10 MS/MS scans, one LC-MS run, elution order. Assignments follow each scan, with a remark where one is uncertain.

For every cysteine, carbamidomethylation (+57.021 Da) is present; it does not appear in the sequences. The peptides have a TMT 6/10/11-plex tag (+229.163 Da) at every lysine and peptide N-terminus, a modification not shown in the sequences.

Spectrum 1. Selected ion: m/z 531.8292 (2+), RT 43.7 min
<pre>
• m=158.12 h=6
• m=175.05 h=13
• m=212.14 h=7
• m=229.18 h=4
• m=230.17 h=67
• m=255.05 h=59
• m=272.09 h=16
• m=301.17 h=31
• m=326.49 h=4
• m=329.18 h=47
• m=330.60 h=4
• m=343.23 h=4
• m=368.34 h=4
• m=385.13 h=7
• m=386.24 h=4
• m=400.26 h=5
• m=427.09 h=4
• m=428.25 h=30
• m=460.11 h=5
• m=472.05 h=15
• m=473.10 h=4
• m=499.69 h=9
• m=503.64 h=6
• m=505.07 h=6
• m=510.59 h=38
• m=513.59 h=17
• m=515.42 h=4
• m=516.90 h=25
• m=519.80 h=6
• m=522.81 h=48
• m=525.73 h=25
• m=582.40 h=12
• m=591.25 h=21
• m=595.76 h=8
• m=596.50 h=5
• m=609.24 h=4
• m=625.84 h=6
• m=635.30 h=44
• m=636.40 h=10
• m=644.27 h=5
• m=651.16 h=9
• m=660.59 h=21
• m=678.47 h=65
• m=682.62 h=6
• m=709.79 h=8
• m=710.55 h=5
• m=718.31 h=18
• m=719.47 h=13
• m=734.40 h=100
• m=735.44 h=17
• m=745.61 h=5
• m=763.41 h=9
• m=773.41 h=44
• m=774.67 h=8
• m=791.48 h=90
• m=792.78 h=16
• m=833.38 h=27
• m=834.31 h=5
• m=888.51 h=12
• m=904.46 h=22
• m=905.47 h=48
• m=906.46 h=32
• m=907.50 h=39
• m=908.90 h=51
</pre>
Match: VVYSLPR
Estimated probability: 99%
Identified fragments:
y(1)-NH3 158.12
y(1) 175.05
y(2)-NH3 255.05
y(2) 272.09
a(1) 301.17
b(1) 329.18
y(3) 385.13
a(2) 400.26
b(2) 428.25
precursor-H2O++ 522.81
b(3) 591.25
y(5) 635.30
y(5) isotope 636.40
b(4) 678.47
y(6) 734.40
y(6) isotope 735.44
a(5) 763.41
b(5)-H2O 773.41
b(5) 791.48
b(6) 888.51

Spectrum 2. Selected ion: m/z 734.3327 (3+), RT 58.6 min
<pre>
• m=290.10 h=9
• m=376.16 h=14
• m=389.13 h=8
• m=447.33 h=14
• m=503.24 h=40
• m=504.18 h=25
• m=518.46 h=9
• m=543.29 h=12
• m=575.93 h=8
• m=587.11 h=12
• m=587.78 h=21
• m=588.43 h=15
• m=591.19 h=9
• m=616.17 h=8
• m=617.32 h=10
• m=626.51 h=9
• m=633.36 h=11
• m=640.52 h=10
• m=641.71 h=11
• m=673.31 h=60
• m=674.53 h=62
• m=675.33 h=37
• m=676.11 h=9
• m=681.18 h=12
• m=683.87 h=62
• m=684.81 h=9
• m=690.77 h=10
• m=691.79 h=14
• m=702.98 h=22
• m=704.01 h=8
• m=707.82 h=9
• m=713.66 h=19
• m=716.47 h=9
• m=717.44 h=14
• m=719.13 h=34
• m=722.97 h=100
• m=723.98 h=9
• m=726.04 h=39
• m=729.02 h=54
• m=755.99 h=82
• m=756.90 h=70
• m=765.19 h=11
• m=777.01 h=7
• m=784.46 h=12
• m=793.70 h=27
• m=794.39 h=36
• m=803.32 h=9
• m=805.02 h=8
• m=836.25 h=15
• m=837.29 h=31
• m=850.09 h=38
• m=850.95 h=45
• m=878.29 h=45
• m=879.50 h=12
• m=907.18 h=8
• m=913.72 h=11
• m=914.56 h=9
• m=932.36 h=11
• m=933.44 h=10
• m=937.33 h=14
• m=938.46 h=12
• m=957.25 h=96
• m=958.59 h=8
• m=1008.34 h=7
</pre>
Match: CSYYETCATYGLNVDR
Estimated probability: 90%
Identified fragments:
y(2) 290.10
y(3) 389.13
y(4) 503.24
y(10)-H2O++ 575.93
y(5) 616.17
y(6) 673.31
b(9)-H2O++ 674.53
b(10)-H2O++ 755.99
b(11)-H2O++ 784.46
b(4) 803.32
y(7) 836.25
b(12)++ 850.09
b(13)++ 907.18
b(5) 932.36
y(8) 937.33
y(9) 1008.34

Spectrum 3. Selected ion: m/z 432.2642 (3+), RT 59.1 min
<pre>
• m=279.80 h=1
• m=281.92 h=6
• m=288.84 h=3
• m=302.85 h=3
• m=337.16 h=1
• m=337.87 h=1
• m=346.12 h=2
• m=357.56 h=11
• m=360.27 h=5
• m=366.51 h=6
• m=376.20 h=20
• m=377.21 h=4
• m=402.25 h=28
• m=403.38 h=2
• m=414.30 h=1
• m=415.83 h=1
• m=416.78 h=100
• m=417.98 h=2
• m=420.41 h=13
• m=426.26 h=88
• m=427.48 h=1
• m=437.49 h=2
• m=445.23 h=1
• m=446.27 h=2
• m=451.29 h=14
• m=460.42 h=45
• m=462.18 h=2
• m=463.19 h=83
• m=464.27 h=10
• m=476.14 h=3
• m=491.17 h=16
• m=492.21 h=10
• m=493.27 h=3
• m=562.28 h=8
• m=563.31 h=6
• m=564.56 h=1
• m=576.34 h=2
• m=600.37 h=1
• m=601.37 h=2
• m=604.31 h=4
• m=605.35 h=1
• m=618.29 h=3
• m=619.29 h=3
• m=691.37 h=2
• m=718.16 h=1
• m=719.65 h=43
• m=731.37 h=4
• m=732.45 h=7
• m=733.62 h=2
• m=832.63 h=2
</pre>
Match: FVQDLSK
Estimated probability: 55%
Close rivals: FNLDISK - 35%
Identified fragments for the first candidate:
y(3)++ 288.84
b(4)++ 360.27
y(1) 376.20
b(1) 377.21
b(5)++ 416.78
precursor-H2O+++ 426.26
y(2)-NH3 446.27
b(6)++ 460.42
y(2) 463.19
y(2) isotope 464.27
b(2) 476.14
b(3) 604.31
b(3) isotope 605.35
y(4) 691.37

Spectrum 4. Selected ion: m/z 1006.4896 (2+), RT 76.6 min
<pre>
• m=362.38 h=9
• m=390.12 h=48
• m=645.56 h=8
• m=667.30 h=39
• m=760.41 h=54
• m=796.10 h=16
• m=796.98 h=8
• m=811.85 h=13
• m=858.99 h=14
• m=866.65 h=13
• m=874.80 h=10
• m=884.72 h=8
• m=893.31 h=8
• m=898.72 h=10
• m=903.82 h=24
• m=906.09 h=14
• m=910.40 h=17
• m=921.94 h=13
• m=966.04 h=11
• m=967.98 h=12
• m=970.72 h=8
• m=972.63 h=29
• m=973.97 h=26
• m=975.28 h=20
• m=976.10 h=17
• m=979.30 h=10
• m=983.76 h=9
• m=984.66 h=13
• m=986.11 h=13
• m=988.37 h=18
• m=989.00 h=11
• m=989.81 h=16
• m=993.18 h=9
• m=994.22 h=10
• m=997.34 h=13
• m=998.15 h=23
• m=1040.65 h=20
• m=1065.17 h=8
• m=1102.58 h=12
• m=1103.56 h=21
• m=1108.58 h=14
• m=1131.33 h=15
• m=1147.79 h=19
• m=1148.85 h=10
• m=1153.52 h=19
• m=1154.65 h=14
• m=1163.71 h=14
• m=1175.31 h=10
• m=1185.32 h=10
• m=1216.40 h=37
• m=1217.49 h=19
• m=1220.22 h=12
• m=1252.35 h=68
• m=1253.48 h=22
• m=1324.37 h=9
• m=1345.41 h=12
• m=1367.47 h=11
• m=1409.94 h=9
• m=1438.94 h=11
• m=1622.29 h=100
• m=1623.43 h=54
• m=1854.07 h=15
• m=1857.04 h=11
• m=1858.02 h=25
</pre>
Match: CPGTDVIMIESANYGR
Estimated probability: 99%
Identified fragments:
b(1) 390.12
y(6) 667.30
b(5) 760.41
y(7) 796.10
y(7) isotope 796.98
y(15)++ 811.85
b(7) 972.63
precursor-H2O++ 997.34
y(9) 1040.65
b(8) 1103.56
y(10) 1153.52
y(10) isotope 1154.65
b(9) 1216.40
b(9) isotope 1217.49
y(11) 1252.35
y(11) isotope 1253.48
y(12) 1367.47

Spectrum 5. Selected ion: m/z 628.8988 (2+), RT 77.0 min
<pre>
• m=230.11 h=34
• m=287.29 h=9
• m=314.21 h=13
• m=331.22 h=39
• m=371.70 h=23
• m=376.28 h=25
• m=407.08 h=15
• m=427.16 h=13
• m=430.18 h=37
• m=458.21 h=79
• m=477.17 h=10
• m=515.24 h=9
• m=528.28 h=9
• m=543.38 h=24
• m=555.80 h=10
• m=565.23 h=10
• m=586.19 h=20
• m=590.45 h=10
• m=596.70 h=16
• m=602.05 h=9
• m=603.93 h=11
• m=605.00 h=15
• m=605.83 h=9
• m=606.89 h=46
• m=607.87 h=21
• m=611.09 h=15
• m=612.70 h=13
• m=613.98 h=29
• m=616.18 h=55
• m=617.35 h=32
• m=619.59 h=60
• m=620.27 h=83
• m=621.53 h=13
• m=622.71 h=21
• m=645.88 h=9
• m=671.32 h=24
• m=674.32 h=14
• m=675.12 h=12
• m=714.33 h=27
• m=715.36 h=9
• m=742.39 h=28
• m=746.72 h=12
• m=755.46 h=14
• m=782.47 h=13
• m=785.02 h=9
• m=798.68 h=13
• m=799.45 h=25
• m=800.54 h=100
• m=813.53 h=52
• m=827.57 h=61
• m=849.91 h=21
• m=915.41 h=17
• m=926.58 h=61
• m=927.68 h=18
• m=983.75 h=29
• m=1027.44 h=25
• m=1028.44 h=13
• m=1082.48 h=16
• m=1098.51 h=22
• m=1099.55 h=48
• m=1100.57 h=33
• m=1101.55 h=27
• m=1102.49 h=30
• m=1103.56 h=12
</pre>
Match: TVLQAALGVR
Estimated probability: 99%
Identified fragments:
y(3)-NH3 314.21
y(3) or b(1) 331.22
b(2) 430.18
y(5) or a(3) 515.24
b(3) 543.38
y(6) 586.19
precursor-H2O++ 620.27
b(4) 671.32
y(7) 714.33
y(7) isotope 715.36
b(5) 742.39
b(6) 813.53
y(8) 827.57
y(9) 926.58
y(9) isotope 927.68
b(8) 983.75
b(9) 1082.48

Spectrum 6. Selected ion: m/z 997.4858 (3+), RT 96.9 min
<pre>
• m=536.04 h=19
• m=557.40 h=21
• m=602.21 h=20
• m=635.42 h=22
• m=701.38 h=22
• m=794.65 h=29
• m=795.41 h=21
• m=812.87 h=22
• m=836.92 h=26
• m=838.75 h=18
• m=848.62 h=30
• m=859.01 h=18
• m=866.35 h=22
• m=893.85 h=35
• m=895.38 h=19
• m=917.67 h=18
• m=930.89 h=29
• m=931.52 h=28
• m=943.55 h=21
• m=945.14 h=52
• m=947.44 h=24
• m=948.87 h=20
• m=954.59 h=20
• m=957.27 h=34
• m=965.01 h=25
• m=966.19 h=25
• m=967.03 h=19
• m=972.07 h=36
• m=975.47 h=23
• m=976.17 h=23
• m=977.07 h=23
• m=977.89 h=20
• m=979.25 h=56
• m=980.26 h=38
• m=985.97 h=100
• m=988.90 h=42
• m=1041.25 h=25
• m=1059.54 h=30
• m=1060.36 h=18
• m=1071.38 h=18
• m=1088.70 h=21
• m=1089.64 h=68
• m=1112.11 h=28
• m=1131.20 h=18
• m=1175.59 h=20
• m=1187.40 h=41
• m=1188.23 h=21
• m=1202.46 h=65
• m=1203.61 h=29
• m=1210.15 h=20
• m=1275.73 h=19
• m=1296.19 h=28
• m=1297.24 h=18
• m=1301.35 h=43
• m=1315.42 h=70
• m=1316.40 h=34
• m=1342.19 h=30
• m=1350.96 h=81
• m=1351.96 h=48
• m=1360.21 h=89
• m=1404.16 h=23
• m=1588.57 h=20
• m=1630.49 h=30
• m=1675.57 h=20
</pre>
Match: LTLSGSDSVILGDTTNGANDEEDGQPR
Estimated probability: 90%
Identified fragments:
b(3) 557.40
b(5) or y(6) 701.38
b(14)++ 794.65
y(16)++ 838.75
b(17)++ 930.89
y(8) 945.14
b(18)-H2O++ 957.27
y(9)-H2O 1041.25
y(9) 1059.54
y(9) isotope 1060.36
b(9)-H2O 1071.38
b(9) 1089.64
y(11) 1187.40
y(11) isotope 1188.23
b(10) 1202.46
b(10) isotope 1203.61
b(22)++ 1210.15
b(24)++ 1296.19
y(12) 1301.35
b(11) or y(26)-H2O++ 1315.42
b(25)-H2O++ 1350.96
b(25)++ 1360.21
b(14) 1588.57
y(16) 1675.57

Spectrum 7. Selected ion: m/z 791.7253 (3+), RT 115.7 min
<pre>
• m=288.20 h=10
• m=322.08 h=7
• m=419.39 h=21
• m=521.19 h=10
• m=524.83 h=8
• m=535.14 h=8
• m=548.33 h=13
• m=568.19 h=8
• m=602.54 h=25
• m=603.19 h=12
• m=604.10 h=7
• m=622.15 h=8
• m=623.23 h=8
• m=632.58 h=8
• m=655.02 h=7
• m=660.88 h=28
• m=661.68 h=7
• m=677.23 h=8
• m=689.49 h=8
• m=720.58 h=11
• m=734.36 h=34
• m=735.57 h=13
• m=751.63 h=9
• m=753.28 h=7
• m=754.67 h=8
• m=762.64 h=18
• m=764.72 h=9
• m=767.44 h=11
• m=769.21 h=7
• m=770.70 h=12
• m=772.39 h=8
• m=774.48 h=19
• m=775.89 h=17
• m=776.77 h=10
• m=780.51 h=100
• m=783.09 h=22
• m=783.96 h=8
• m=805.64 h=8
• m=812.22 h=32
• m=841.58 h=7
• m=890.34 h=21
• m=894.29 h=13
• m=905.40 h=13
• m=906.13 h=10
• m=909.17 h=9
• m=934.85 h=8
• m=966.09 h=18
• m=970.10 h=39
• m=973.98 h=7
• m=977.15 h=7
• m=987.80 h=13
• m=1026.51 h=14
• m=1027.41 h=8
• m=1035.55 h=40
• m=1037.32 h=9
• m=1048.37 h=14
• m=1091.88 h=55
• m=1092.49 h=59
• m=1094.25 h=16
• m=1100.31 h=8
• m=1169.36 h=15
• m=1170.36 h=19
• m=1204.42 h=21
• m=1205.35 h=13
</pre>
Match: AYSVEDFQPENLESGGVFR
Estimated probability: 90%
Identified fragments:
y(2) 322.08
y(5) 535.14
y(11)++ 602.54
y(6) 622.15
b(12)++ 812.22
b(6) 894.29
b(16)++ 977.15
b(17)++ 1026.51
y(18)++ 1037.32
b(8) 1169.36
y(11) 1204.42
y(11) isotope 1205.35

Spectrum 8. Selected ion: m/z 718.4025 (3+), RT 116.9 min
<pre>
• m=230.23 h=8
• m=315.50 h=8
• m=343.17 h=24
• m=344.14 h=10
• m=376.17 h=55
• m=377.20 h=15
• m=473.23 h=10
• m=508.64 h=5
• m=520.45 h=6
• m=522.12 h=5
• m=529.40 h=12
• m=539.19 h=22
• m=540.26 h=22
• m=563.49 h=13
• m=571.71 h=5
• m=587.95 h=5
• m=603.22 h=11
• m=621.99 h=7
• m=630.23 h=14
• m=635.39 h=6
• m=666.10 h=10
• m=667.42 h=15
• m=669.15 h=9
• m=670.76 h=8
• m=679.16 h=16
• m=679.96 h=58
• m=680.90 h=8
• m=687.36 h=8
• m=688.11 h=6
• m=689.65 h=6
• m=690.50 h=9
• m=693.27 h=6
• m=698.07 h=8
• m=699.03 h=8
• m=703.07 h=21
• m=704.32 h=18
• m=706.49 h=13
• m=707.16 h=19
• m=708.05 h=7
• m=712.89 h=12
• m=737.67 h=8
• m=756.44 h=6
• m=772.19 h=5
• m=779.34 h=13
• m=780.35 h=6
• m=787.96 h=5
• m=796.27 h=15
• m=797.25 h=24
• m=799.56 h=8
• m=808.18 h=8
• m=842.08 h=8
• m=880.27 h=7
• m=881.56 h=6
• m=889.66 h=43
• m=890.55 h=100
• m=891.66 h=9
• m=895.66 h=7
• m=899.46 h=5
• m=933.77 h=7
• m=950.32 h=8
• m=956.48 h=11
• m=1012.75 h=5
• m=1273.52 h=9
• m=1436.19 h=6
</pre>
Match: IPYLPAATSDVEQYK
Estimated probability: 99%
Identified fragments:
b(1) 343.17
y(1) 376.17
y(1) isotope 377.20
y(2)-NH3 522.12
y(2) 539.19
b(9)-H2O++ 563.49
b(3) 603.22
b(10)++ 630.23
y(9)++ 635.39
y(3) 667.42
b(11)++ 679.16
y(4)-NH3 779.34
y(4)-NH3 isotope 780.35
y(4) 796.27
b(14)-H2O++ 880.27
b(14)++ 889.66

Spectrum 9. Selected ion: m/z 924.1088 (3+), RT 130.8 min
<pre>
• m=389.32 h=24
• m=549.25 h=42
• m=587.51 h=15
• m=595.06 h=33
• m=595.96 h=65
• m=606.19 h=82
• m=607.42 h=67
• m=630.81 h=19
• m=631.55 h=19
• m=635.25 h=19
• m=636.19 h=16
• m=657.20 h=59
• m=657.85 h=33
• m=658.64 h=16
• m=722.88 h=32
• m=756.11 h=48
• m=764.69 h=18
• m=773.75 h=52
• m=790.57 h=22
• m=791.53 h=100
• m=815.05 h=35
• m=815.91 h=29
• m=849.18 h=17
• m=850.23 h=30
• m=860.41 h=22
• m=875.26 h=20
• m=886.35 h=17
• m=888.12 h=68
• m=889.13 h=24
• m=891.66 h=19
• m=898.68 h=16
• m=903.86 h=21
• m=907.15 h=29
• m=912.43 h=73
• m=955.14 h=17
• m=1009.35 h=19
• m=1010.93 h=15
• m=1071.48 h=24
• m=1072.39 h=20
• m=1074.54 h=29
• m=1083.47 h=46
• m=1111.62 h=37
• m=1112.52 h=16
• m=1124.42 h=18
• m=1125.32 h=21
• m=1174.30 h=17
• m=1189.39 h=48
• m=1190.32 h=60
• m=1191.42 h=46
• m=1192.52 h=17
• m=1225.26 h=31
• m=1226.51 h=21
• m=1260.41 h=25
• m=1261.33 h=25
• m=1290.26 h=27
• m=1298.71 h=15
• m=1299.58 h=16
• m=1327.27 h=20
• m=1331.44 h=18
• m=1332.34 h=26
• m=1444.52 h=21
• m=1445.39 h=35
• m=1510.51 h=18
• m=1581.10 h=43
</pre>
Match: EEFPQIEASALTTDCGWGCTLR
Estimated probability: 99%
Identified fragments:
y(3) 389.32
y(4) 549.25
y(5) 606.19
b(3) 635.25
b(11)++ 722.88
y(13)++ 756.11
b(12)++ 773.75
b(13)-H2O++ 815.05
y(7) 849.18
b(5) 860.41
y(8) 1009.35
y(18)-H2O++ 1010.93
b(17)++ 1083.47
b(18)++ 1111.62
y(9) 1124.42
y(10) 1225.26
b(9) 1260.41
b(21)++ 1298.71
b(10) 1331.44
b(11) 1444.52
y(13) 1510.51

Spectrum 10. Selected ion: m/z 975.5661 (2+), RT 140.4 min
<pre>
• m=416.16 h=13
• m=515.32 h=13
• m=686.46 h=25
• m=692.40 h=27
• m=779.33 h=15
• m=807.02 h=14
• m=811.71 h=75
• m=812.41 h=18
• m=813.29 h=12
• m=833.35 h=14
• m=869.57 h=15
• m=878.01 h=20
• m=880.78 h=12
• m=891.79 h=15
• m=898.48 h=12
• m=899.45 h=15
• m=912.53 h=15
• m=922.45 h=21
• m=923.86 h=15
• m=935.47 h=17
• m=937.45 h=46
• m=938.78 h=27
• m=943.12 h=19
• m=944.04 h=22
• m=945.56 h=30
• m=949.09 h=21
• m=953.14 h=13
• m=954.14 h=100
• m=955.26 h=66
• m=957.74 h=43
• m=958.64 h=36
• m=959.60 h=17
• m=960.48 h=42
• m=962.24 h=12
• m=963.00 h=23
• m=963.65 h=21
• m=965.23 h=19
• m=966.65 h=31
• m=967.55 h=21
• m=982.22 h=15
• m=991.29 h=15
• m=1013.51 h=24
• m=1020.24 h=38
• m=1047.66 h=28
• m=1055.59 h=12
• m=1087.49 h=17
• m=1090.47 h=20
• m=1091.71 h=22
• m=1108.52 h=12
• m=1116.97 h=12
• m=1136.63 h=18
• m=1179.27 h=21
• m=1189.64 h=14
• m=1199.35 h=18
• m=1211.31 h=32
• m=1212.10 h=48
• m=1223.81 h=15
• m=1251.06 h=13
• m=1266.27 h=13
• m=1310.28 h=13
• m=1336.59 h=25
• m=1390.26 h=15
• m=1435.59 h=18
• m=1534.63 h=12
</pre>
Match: SVVVNGIDLLENVPPR
Estimated probability: 90%
Identified fragments:
b(2) 416.16
b(3) 515.32
b(7) 898.48
y(8) 937.45
precursor-H2O++ 966.65
b(8) 1013.51
b(9)-H2O 1108.52
y(12) 1336.59
y(13) 1435.59
y(14) 1534.63

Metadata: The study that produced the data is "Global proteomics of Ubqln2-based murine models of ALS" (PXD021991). Species listed for the study: Homo sapiens and Mus musculus. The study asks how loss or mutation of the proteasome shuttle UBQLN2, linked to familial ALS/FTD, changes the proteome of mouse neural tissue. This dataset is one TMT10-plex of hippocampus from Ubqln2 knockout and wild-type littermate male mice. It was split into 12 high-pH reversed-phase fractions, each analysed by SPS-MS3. Urea lysis, reduction/alkylation, methanol-chloroform precipitation, LysC/trypsin digestion, TMT10-plex labelling, basic-pH reversed-phase fractionation (12 fractions), nanoLC C18 with SPS-MS3 on an Orbitrap Fusion. The sample: material: hippocampus; tmt channels: Ubqln2 knockout and wild type littermates mixed; method: TMT10-plex SPS-MS3, Orbitrap Fusion; fraction: 1. Peptides were produced with trypsin as the protease. Fragmentation | CID. Fragments were measured at unit resolution, so match them within 0.5 m/z.